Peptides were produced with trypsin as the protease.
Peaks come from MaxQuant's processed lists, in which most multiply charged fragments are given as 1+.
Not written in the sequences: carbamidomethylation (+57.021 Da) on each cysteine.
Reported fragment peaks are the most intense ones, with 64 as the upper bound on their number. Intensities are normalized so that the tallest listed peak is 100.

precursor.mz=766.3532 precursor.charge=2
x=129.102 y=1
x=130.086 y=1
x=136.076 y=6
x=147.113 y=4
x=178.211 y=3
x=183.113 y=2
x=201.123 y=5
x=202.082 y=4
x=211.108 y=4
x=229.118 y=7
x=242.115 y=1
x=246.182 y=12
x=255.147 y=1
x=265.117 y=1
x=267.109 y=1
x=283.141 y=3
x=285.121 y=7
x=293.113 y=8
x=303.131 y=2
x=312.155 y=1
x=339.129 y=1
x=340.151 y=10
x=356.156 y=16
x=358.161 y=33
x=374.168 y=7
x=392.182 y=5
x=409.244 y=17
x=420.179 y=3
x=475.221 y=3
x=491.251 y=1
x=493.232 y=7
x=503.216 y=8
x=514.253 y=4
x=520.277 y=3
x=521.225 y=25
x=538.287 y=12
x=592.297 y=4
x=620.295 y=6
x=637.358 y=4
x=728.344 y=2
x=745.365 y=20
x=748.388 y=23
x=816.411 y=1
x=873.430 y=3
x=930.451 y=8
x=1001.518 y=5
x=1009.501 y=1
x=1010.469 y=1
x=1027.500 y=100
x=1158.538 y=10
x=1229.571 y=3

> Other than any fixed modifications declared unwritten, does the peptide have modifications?
No reportable modification.

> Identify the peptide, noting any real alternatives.
NSTAMPGGAPPSMASR (firm)

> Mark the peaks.
b2 at 202.082, int. PGGA at 283.141, b3-18 at 285.121, b3 at 303.131, b4-18 at 356.156, b4 at 374.168, y11(2+) at 514.253, y7-17 at 728.344, y7 at 745.365, y8 at 816.411, y9 at 873.430, y10 at 930.451, y11-18 at 1009.501, y11-17 at 1010.469, y11 at 1027.500, y12 at 1158.538, y13 at 1229.571